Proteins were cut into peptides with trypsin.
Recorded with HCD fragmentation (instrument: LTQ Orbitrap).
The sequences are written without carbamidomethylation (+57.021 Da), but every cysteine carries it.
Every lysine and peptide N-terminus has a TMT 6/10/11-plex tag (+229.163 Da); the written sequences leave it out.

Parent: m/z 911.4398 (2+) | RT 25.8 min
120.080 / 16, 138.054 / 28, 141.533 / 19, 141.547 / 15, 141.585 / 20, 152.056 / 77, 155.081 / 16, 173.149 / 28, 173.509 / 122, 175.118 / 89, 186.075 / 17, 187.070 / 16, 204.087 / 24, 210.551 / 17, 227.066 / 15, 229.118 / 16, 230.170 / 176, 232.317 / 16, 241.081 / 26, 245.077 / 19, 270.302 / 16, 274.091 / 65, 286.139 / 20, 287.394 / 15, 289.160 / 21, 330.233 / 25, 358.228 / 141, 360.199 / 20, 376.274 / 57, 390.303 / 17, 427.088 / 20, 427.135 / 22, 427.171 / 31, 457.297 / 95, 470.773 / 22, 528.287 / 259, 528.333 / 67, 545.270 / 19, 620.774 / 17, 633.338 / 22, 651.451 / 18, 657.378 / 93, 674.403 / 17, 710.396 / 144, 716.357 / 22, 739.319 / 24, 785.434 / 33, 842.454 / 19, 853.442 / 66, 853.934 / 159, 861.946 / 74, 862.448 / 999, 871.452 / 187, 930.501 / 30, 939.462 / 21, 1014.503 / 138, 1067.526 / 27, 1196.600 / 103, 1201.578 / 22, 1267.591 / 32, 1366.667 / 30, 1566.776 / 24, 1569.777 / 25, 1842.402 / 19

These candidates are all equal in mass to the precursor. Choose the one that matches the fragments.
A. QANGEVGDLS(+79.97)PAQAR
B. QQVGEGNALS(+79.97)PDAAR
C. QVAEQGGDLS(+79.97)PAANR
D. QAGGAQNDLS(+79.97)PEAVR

The answer is C, QVAEQGGDLS(+79.97)PAANR.

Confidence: 99%
Marked peaks:
- y(1)+, 175.118
- int DL, 229.118
- whole tag, 230.170
- int GDL, 286.139
- y(2)+, 289.160
- a(1)+, 330.233
- b(1)+, 358.228
- y(3)+, 360.199
- b(2)+, 457.297
- y(5)+, 528.287
- b(3)+, 528.333
- b(4)+, 657.378
- y(7)-H3PO4+, 710.396
- b(5)+, 785.434
- b(6)+, 842.454
- precursor-H3PO4++, 862.448
- y(10)-H3PO4+, 939.462
- b(8)+, 1014.503
- y(11)-H3PO4+, 1067.526
- b(10)-H3PO4+, 1196.600
- y(13)-H3PO4+, 1267.591
- y(14)-H3PO4+, 1366.667